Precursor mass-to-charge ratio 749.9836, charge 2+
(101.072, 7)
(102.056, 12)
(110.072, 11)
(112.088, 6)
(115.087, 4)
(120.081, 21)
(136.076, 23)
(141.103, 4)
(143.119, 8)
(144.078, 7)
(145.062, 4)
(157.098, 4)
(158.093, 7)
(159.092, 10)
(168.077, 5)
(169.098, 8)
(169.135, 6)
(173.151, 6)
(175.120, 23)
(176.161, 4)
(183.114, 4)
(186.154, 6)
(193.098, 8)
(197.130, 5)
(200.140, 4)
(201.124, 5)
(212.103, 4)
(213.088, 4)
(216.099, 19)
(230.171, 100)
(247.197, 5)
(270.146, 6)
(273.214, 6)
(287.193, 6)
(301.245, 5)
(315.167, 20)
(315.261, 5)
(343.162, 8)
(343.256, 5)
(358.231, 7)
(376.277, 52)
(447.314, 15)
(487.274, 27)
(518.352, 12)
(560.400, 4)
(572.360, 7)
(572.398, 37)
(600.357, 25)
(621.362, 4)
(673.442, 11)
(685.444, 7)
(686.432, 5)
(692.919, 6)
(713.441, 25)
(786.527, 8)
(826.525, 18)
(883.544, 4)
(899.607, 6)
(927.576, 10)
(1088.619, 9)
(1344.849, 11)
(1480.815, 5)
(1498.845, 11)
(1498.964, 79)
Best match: [TMT6plex]-GAEIILTPVK[TMT6plex]
Est. probability: 99%
Mods: a TMT 6/10/11-plex tag on the N-terminus and a TMT 6/10/11-plex tag on K10 | Precursor error: -0.6 ppm | Intensity explained: 54% | Protein: Cysteine synthase (cysK1, Q0KDG7) | Position in protein: 113-122 | Protein's organism: Cupriavidus necator | Measured neutral mass: 1497.953 Da | Termini: one end was not made by the enzyme
What each peak is: y1 (376.277), y3 (572.398), y4 (673.442), y5 (786.527), y6 (899.607), b1 (287.193), b2 (358.231), b3 (487.274), b4 (600.357), b5 (713.441), b6 (826.525), b7 (927.576), a4 (572.360), a5 (685.444), prec (1498.964), immonium E (102.056), intact tag (230.171)

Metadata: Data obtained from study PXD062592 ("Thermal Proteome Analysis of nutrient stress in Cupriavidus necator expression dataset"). The sample was prepared from Cupriavidus necator H16. Sample conditions: strain: H16; material: cells. The protease used was trypsin. MS used: Q Exactive. Multiply charged fragments may be listed at their singly charged m/z, since the data were charge-deconvoluted.